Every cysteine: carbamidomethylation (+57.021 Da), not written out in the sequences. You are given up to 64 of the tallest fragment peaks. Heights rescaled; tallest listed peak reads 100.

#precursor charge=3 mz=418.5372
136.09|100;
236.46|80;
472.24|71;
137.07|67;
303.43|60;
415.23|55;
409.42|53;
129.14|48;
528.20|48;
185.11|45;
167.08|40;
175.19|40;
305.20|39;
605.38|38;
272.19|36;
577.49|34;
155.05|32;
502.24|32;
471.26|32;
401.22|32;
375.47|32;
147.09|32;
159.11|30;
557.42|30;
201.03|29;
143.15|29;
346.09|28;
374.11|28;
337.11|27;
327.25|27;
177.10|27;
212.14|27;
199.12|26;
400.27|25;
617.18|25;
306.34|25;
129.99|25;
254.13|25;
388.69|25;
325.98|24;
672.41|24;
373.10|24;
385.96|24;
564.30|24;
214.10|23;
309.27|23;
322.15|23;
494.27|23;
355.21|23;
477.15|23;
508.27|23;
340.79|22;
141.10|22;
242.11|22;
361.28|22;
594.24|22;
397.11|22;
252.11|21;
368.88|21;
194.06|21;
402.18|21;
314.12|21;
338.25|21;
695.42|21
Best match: DEVAHTVTESR(+10.01)
Probability: 0.95
Calculated monoisotopic mass: 1252.5923 Da; Precursor error: -2.0 ppm; Share of listed intensity explained: 12%; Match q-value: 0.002; From protein: RAC-beta serine/threonine-protein kinase (AKT2, P31751); Organism: Homo sapiens; Neutral mass: 1252.590 Da; Order taken from the database: D1-A4, H5-T6
Ions assigned:
mz,ion
415.23,b4+
185.11,y1+
272.19,y2+
502.24,y4+
401.22,y3+
327.25,b6++
254.13,y2-H2O+

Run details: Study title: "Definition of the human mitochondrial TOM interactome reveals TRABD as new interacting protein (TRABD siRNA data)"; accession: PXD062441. The origin of the sample is Homo sapiens. The sample: strain: HEK293 Flp-In T-REx; material: whole cell lysate; medium: SILAC DMEM high glucose with 10% dialyzed FBS; time: 72 h after siRNA transfection; silac mix: TRABD siRNA versus non-targeting siRNA. The sample was digested using trypsin. Mass spectrometer: Orbitrap Ascend. Fragmentation method: HCD. Fragment masses are of low resolution, good to about 0.5 m/z.